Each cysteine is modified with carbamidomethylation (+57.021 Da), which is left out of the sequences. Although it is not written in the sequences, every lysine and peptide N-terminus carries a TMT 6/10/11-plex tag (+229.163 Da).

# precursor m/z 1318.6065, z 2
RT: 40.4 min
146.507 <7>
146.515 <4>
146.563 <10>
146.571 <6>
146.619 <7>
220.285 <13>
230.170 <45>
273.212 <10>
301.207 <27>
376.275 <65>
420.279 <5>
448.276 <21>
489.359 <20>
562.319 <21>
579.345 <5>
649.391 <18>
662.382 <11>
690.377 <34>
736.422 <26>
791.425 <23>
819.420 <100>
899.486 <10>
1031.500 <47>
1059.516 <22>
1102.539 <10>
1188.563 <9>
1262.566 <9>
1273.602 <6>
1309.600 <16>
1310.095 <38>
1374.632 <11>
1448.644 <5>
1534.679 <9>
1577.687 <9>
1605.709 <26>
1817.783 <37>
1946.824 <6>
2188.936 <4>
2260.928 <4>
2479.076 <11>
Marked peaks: 376.275 y1 +K, 489.359 y2 +I, 649.391 y3 +C, 736.422 y4 +S, 899.486 y5 +Y, 1059.516 y6 +C, 1188.563 y7 +E, 1374.632 y8 +W, 1534.679 y9 +C, 1605.709 y10 +A, 1817.783 y12 +PD, 1946.824 y13 +E, 2188.936 y15 +NQ, 301.207 b1 +A, 448.276 b2 +F, 562.319 b3 +N, 690.377 b4 +Q, 819.420 b5 +E, 1031.500 b7 +PD, 1102.539 b8 +A, 1262.566 b9 +C, 1448.644 b10 +W, 1577.687 b11 +E, 2260.928 b16, 273.212 a1, 420.279 a2, 662.382 a4, 791.425 a5, 1309.600 prec-H2O^2+, 1310.095 prec-NH3^2+, 230.170 cleaved tag
Sequences that fit:
- AFNQEPDACWECYSCIK | 99%
PTMs: only the fixed ones
Calculated monoisotopic mass: 2635.1911 Da
Matched intensity: 91%
Bonds covered: 15 of 16
Protein's organism: Oceanidesulfovibrio marinus
Measured neutral mass: 2635.198 Da
Order not shown by the fragments: P6-D7

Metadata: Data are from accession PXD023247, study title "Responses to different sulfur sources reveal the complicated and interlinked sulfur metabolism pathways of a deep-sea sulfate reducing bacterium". The sample was obtained from Oceanidesulfovibrio marinus. Protein cleavage by trypsin. Fragmentation was carried out by HCD, with Q Exactive Plus as the instrument.